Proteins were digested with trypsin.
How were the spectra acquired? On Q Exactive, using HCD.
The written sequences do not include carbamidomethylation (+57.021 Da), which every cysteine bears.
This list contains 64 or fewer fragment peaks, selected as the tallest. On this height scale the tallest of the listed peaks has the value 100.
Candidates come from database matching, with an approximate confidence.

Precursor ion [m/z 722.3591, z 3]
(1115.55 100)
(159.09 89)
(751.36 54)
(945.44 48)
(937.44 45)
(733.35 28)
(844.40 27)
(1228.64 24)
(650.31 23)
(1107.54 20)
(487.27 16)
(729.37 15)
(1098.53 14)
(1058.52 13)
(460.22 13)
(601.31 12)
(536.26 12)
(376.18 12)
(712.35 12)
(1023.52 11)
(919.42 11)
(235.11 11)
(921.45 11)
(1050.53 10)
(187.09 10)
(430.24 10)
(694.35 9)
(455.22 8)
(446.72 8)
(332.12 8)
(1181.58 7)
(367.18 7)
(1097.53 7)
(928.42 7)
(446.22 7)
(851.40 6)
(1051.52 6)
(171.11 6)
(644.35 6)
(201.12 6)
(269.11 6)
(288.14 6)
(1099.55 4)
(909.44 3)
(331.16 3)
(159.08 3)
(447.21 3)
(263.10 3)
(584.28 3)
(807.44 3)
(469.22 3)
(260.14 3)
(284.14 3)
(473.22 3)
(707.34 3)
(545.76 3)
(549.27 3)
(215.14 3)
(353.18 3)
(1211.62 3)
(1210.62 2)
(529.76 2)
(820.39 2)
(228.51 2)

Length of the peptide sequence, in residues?
The peptide has 19 residues.

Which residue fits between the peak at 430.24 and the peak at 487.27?
Observed difference: 57.03. Matching residue: glycine (G). Residue mass: 57.02.

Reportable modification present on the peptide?
No reportable modification.

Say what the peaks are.
430.24 → y3 +PWK
487.27 → y4 +G
601.31 → y5 +N
729.37 → y6 +Q
844.40 → y7 +D
945.44 → y8 +T
473.22 → y8^2
1058.52 → y9 +L
529.76 → y9^2
1115.55 → y10 +G
1228.64 → y11 +I
269.11 → b2 +HM
536.26 → b5 +GPL
650.31 → b6 +N
751.36 → b7 +T
376.18 → b7^2
937.44 → b8 +W
469.22 → b8^2
1050.53 → b9 +I
1107.54 → b10 +G
584.28 → y5-NH3
712.35 → y6-NH3
928.42 → y8-NH3
1097.53 → y10-H2O
1098.53 → y10-NH3
549.27 → y10-H2O^2
1210.62 → y11-H2O
1211.62 → y11-NH3
733.35 → b7-H2O
367.18 → b7-H2O^2
919.42 → b8-H2O
460.22 → b8-H2O^2
545.76 → b10-NH3^2
909.44 → a8
171.11 → int. IG
215.14 → int. LT
260.14 → int. TW-CO
284.14 → int. PW
288.14 → int. TW
159.09 → imm(W)

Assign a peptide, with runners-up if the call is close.
HMGPLNTWIGLTDQNGPWK, probability 99%